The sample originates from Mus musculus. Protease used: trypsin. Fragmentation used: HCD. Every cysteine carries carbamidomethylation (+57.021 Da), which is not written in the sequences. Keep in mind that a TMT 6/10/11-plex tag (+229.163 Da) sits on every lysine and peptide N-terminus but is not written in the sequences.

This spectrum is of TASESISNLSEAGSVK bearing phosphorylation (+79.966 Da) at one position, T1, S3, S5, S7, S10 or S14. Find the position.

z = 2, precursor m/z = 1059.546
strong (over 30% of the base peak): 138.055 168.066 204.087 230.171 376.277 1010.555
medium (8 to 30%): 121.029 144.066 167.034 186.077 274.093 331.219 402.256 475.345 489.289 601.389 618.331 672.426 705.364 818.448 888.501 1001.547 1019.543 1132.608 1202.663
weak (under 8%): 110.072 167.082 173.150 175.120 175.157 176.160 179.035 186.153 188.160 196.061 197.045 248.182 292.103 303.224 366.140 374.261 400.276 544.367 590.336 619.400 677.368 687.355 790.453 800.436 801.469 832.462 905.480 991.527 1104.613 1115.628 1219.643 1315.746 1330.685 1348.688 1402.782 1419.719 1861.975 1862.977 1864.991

The assignment to S14 agrees with b10 at 1219.643, b11 at 1348.688 and b12 at 1419.719, while the assignment to S10 does not. Fits S14, not S7: b7 at 905.480, b9 at 1132.608 and b11 at 1348.688. Ion evidence (b5 at 705.364, b6 at 818.448 and b9 at 1132.608) fits S14, not S5. Assigned site S14: TASESISNLSEAGS(+79.97)VK.

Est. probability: 0.99
Assigned peaks: cleaved tag = 230.171, a1 = 303.224, b1 = 331.219, a2 = 374.261, y1 = 376.277, b2 = 402.256, y2 = 475.345, b3 = 489.289, y3-H3PO4 = 544.367, a4 = 590.336, y4-H3PO4 = 601.389, b4 = 618.331, y5-H3PO4 = 672.426, a5 = 677.368, b5-H2O = 687.355, b5 = 705.364, a6 = 790.453, b6-H2O = 800.436, y6-H3PO4 = 801.469, b6 = 818.448, y7-H3PO4 = 888.501, b7 = 905.480, precursor-H3PO4++ = 1010.555, a9 = 1104.613, y9-H3PO4 = 1115.628, b9 = 1132.608, y10-H3PO4 = 1202.663, b10 = 1219.643, y11-H3PO4 = 1315.746, b11 = 1348.688, y12-H3PO4 = 1402.782, b12 = 1419.719